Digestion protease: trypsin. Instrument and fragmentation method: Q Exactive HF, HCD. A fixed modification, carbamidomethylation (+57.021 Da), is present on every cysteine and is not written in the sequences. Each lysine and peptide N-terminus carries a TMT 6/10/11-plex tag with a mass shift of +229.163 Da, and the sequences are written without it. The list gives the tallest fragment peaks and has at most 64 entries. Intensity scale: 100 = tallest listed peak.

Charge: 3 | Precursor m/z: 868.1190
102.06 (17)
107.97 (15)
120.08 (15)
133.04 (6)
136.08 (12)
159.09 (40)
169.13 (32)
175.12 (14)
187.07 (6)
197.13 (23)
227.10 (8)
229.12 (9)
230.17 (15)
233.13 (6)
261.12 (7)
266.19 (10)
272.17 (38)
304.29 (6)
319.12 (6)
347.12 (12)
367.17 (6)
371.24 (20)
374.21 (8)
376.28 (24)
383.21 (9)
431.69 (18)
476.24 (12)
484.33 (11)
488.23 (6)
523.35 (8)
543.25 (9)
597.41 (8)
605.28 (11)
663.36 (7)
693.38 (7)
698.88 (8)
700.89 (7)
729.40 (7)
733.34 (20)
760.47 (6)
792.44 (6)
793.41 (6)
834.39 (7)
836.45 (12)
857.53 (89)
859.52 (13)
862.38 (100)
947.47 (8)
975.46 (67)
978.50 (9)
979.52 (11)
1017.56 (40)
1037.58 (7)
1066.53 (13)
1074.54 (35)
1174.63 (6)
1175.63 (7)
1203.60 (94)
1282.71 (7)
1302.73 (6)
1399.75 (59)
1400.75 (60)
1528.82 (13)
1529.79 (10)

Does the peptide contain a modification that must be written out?
No, nothing to report.

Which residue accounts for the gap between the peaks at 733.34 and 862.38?
The match is glutamate (E): gap 129.04, residue mass 129.04.

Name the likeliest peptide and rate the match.
MDEQELVEPVWCPYLLVPR (99%)

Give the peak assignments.
175.12 (y1); 272.17 (y2); 371.24 (y3); 484.33 (y4); 597.41 (y5); 760.47 (y6); 857.53 (y7); 1017.56 (y8); 1399.75 (y11); 1528.82 (y12); 476.24 (b2); 605.28 (b3); 733.34 (b4); 862.38 (b5); 975.46 (b6); 1074.54 (b7); 834.39 (a5); 947.47 (a6); 169.13 (int. PV-CO); 197.13 (int. PV); 227.10 (int. EP); 229.12 (int. VE); 233.13 (int. PY-CO); 261.12 (int. PY); 319.12 (int. WC-CO); 347.12 (int. WC); 374.21 (int. PYL); 383.21 (int. PVW); 102.06 (imm E); 133.04 (imm C(cam)); 136.08 (imm Y); 159.09 (imm W); 230.17 (whole tag); 1400.75 (y11 13C)

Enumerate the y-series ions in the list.
y1, y2, y3, y4, y5, y6, y7, y8, y11 and y12.

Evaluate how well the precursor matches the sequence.
m/z calculated: 868.1131. Resulting error: +6.8 ppm.

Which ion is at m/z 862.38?
m/z 862.38 is b5: the first 5 residues (MDEQE), charge 1+.